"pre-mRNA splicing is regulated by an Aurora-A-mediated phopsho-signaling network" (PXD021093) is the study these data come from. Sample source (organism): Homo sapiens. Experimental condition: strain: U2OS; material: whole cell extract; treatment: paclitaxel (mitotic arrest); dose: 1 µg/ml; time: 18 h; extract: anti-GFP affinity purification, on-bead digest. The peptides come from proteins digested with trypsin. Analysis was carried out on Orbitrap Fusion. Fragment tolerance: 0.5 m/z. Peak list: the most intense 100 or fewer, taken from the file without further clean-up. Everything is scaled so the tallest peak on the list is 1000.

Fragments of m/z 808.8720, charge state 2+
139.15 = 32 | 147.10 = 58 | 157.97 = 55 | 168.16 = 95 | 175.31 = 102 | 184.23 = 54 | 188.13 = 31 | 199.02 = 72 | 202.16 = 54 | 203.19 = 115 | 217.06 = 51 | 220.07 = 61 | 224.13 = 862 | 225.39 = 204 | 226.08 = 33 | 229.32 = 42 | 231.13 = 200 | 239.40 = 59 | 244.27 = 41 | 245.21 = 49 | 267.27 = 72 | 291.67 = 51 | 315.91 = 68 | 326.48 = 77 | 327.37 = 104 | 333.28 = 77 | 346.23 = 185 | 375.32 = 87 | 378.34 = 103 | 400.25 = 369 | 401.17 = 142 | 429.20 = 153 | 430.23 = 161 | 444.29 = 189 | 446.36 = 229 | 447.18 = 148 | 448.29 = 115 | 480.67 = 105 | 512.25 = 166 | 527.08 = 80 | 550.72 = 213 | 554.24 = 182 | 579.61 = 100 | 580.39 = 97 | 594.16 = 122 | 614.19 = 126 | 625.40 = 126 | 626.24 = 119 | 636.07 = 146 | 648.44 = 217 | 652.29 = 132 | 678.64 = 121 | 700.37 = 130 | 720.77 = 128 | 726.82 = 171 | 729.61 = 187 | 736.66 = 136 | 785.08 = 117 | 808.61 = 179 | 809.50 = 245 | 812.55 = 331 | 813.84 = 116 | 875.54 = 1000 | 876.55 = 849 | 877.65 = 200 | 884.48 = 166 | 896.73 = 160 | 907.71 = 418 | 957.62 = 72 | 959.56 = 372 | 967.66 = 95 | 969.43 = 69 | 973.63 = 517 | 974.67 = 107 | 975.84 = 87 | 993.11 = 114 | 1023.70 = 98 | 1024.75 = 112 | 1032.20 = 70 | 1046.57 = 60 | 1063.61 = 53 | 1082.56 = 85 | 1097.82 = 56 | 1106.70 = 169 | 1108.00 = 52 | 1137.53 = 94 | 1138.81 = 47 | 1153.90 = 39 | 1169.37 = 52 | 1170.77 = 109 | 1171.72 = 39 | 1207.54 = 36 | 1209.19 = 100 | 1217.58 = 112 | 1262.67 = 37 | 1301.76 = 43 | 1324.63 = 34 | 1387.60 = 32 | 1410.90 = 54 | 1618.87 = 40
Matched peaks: y1 at 175.31 | a2 at 203.19 | b2 at 231.13 | b3 at 346.23 | y3 at 400.25 | y3 13C at 401.17 | b4-H2O at 429.20 | y8(2+) at 512.25 | b5 at 594.16 | y5-NH3 at 625.40 | y6 at 729.61 | y7 at 876.55 | y7 13C at 877.65 | b8-H2O at 957.62 | y8 at 1023.70 | y9 at 1170.77 | y9 13C at 1171.72 | b10 at 1217.58
Match: TEDTFFM[Oxidation]SNKPQR
Assignment confidence: 0.99
PTMs: oxidation on M7
Elemental formula: C69H105N19O24S
Precursor mass error: -0.4 ppm
Share of listed intensity explained: 23%
Protein: Centrosomal protein of 192 kDa (CEP192, Q8TEP8)
Position in protein: 688-700
Protein's organism: Homo sapiens
Observed mass: 1615.729 Da
Order not shown by the fragments: T1-E2, S8-K10, P11-Q12